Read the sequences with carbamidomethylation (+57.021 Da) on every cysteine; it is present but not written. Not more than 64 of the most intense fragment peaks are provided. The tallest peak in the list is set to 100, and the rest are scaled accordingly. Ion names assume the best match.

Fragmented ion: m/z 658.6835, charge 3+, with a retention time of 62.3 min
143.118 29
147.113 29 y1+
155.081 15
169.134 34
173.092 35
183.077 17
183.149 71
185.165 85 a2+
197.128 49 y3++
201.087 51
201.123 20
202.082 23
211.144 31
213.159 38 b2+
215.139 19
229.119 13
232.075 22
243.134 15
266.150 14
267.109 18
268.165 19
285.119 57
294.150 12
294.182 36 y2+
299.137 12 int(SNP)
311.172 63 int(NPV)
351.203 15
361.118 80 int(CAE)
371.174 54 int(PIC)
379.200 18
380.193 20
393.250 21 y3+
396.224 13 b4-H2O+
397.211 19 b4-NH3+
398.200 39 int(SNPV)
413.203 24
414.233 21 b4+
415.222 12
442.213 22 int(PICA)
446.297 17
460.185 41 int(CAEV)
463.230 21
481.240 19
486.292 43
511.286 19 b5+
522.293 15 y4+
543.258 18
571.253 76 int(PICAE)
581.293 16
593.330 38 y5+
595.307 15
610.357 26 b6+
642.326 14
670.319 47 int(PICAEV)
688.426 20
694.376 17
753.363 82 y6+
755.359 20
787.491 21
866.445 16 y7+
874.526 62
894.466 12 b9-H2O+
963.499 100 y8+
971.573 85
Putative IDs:
1. VISNPVNSTVPICAEVFK 0.99
Modifications: only the fixed ones
Chemical formula: C88H144N22O27S
Bonds covered: 12 of 17
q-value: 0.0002
Source protein: Malate dehydrogenase (MMYC01_200579, A0A175WGL9)
Location: 135-152
Organism: Madurella mycetomatis
Neutral mass: 1973.029 Da
Cleavage: one end was not made by the enzyme

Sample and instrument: Sample: Madurella mycetomatis. Sample details: strain: MM55; material: mycelia; treatment: iron limitation; time: 7 days; medium: iron-deplete yeast nitrogen base with glucose and glutamine, pH 6.5; extract: SDS lysate, FASP tryptic digest. Cleaved with trypsin. Fragmentation was carried out by HCD, with Q Exactive as the instrument.